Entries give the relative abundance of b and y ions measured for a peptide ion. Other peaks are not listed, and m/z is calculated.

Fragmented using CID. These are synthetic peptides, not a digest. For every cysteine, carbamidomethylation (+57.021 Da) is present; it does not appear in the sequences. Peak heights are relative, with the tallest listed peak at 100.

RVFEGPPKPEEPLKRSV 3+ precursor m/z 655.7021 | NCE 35
205.118 <1> "y2"
245.161 <1> "y4^2"
256.177 <2> "b2"
266.648 <1> "b4^2"
295.158 <1> "b5^2"
301.703 <1> "y5^2"
343.685 <10> "b6^2"
350.229 <5> "y6^2"
361.219 <5> "y3"
392.211 <3> "b7^2"
403.245 <9> "b3"
414.751 <11> "y7^2"
456.259 <3> "b8^2"
479.272 <3> "y8^2"
489.314 <6> "y4"
504.785 <8> "b9^2"
527.798 <99> "y9^2"
532.288 <57> "b4"
569.306 <13> "b10^2"
589.309 <86> "b5"
602.398 <6> "y5"
633.828 <15> "b11^2"
640.372 <3> "y11^2"
682.354 <3> "b12^2"
686.362 <29> "b6"
688.898 <7> "y12^2"
699.451 <71> "y6"
717.409 <61> "y13^2"
738.896 <3> "b13^2"
781.930 <1> "y14^2"
783.415 <3> "b7"
802.943 <7> "b14^2"
828.494 <31> "y7"
855.465 <3> "y15^2"
880.994 <1> "b15^2"
904.999 <9> "y16^2"
911.510 <92> "b8"
924.510 <2> "b16^2"
957.536 <11> "y8"
1008.562 <1> "b9"
1054.589 <100> "y9"
1137.605 <5> "b10"
1182.684 <3> "y10"
1266.648 <2> "b11"
1279.737 <4> "y11"
1376.790 <1> "y12"
1433.811 <1> "y13"
1562.854 <1> "y14"

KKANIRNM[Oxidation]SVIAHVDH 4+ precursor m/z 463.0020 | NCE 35
129.102 <1> "b2^2"
136.055 <1> "y2^2"
156.077 <11> "y1"
231.122 <1> "y6^3"
237.826 <1> "b6^3"
254.119 <14> "y4^2"
257.197 <1> "b2"
264.145 <1> "y7^3"
271.104 <6> "y2"
275.840 <1> "b7^3"
289.638 <8> "y5^2"
293.156 <1> "y8^3"
324.852 <2> "b8^3"
342.168 <3> "y9^3"
346.180 <5> "y6^2"
353.862 <4> "b9^3"
356.235 <1> "b6^2"
370.172 <12> "y3"
380.182 <1> "y10^3"
386.885 <4> "b10^3"
395.714 <1> "y7^2"
413.256 <1> "b7^2"
424.580 <5> "b11^3"
432.216 <1> "y11^3"
439.230 <4> "y8^2"
448.259 <4> "b12^3"
469.910 <1> "y12^3"
486.774 <2> "b8^2"
493.945 <6> "b13^3"
507.231 <21> "y4"
507.925 <7> "y13^3"
512.748 <4> "y9^2"
526.968 <2> "b14^3"
530.290 <7> "b9^2"
531.604 <43> "y14^3"
555.361 <1> "b5"
565.310 <73> "b15^3"
574.302 <100> "y15^3"
578.268 <20> "y5"
579.824 <25> "b10^2"
636.366 <19> "b11^2"
647.820 <1> "y11^2"
671.885 <17> "b12^2"
691.352 <15> "y6"
704.362 <1> "y12^2"
740.414 <1> "b13^2"
761.383 <2> "y13^2"
790.421 <1> "y7"
796.902 <5> "y14^2"
825.505 <1> "b7"
877.453 <1> "y8"
1024.488 <1> "y9"
1158.641 <1> "b10"

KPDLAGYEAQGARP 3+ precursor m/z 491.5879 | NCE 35
171.095 <1> "b3^2"
172.108 <1> "y3^2"
226.155 <1> "b2"
263.155 <1> "b5^2"
264.648 <5> "y5^2"
272.172 <12> "y2"
291.666 <5> "b6^2"
300.167 <10> "y6^2"
341.182 <33> "b3"
343.209 <11> "y3"
364.688 <2> "y7^2"
373.198 <3> "b7^2"
400.230 <61> "y4"
437.719 <28> "b8^2"
446.220 <3> "y8^2"
454.266 <10> "b4"
473.237 <49> "b9^2"
510.249 <1> "y10^2"
525.303 <3> "b5"
528.289 <38> "y5"
537.267 <33> "b10^2"
565.777 <7> "b11^2"
566.791 <3> "y11^2"
582.325 <7> "b6"
599.326 <14> "y6"
601.296 <9> "b12^2"
624.304 <2> "y12^2"
672.831 <3> "y13^2"
679.347 <100> "b13^2"
728.369 <3> "y7"
745.388 <7> "b7"
874.430 <11> "b8"
891.432 <1> "y8"
945.468 <8> "b9"
948.453 <1> "y9"
1073.526 <1> "b10"

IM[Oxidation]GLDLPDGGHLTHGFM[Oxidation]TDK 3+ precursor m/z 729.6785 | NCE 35
261.127 <3> "b2"
262.140 <1> "y2"
318.148 <4> "b3"
329.149 <1> "y5^2"
363.187 <1> "y3"
426.189 <1> "y7^2"
431.232 <2> "b4"
476.713 <1> "y8^2"
510.223 <2> "y4"
533.255 <1> "y9^2"
546.259 <5> "b5"
561.766 <1> "b11^2"
618.308 <2> "b12^2"
630.296 <2> "y11^2"
657.291 <2> "y5"
658.806 <10> "y12^2"
659.343 <15> "b6"
668.832 <2> "b13^2"
714.313 <4> "y6"
716.320 <3> "y13^2"
737.361 <1> "b14^2"
764.846 <38> "y14^2"
765.872 <9> "b15^2"
821.388 <24> "y15^2"
839.406 <2> "b16^2"
851.372 <3> "y7"
871.423 <2> "b8"
878.902 <35> "y16^2"
912.924 <1> "b17^2"
928.444 <1> "b9"
935.444 <7> "y17^2"
952.419 <3> "y8"
963.954 <100> "y18^2"
985.466 <2> "b10"
1020.961 <2> "b19^2"
1037.472 <7> "y19^2"
1065.503 <1> "y9"
1122.525 <1> "b11"
1202.562 <1> "y10"
1235.609 <1> "b12"
1259.584 <1> "y11"
1316.605 <1> "y12"
1336.657 <1> "b13"
1431.632 <1> "y13"
1473.715 <1> "b14"
1528.685 <1> "y14"
1530.737 <1> "b15"
1641.769 <1> "y15"

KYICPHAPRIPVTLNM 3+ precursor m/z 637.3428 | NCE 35
203.128 <1> "b3^2"
264.101 <7> "y2"
283.144 <7> "b4^2"
292.166 <2> "b2"
377.185 <39> "y3"
400.200 <7> "b6^2"
405.250 <1> "b3"
435.718 <4> "b7^2"
472.273 <7> "y8^2"
478.233 <2> "y4"
484.245 <3> "b8^2"
520.800 <5> "y9^2"
556.318 <8> "y10^2"
562.295 <28> "b9^2"
577.301 <3> "y5"
618.837 <36> "b10^2"
662.333 <2> "b5"
667.364 <2> "b11^2"
673.374 <1> "y12^2"
674.354 <3> "y6"
716.898 <16> "b12^2"
753.389 <6> "y13^2"
767.422 <20> "b13^2"
787.438 <2> "y7"
809.931 <13> "y14^2"
823.964 <43> "b14^2"
870.429 <5> "b7"
880.985 <100> "b15^2"
891.463 <27> "y15^2"
943.539 <1> "y8"
967.482 <1> "b8"
1040.592 <3> "y9"
1111.629 <1> "y10"
1123.583 <1> "b9"
1236.667 <1> "b10"